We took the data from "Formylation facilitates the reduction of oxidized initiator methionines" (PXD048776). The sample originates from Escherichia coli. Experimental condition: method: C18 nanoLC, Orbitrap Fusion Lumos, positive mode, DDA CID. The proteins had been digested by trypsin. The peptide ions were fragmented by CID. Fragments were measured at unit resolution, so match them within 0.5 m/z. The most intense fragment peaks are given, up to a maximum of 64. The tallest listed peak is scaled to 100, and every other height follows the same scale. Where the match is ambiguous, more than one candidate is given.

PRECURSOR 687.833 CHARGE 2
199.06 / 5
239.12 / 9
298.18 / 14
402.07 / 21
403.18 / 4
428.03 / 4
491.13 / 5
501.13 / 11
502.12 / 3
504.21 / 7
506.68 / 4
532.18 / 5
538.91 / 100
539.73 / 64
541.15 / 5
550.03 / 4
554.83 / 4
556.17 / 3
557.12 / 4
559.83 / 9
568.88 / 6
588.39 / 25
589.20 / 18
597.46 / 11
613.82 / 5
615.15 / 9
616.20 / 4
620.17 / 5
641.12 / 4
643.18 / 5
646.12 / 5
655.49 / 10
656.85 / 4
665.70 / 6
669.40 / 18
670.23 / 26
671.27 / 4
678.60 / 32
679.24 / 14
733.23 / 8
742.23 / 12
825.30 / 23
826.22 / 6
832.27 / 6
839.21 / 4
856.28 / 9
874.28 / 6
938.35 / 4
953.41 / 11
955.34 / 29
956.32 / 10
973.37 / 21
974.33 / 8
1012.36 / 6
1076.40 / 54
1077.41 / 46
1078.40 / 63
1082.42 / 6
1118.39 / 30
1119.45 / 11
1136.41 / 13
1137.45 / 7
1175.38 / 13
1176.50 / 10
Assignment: EYEKPLNVYGY
Probability: 99%
PTMs: none
Monoisotopic mass: 1373.6503 Da
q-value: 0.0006
Protein's organism: Escherichia coli
Cleavage: one end was not made by the enzyme
Order not fixed by the main ion series: E1-Y2, P5-L6
Annotated peaks:
239.12 y2
402.07 y3
403.18 y3 13C
501.13 y4
502.12 y4 13C
532.18 b4-H2O
550.03 b4
597.46 b10++
615.15 y5
616.20 y5 13C
678.60 precursor-H2O++
742.23 b6-H2O
825.30 y7
826.22 y7 13C
856.28 b7-H2O
874.28 b7
953.41 y8
955.34 b8-H2O
956.32 b8-H2O 13C
973.37 b8
974.33 b8 13C
1082.42 y9
1118.39 b9-H2O
1136.41 b9
1137.45 b9 13C
1175.38 b10-H2O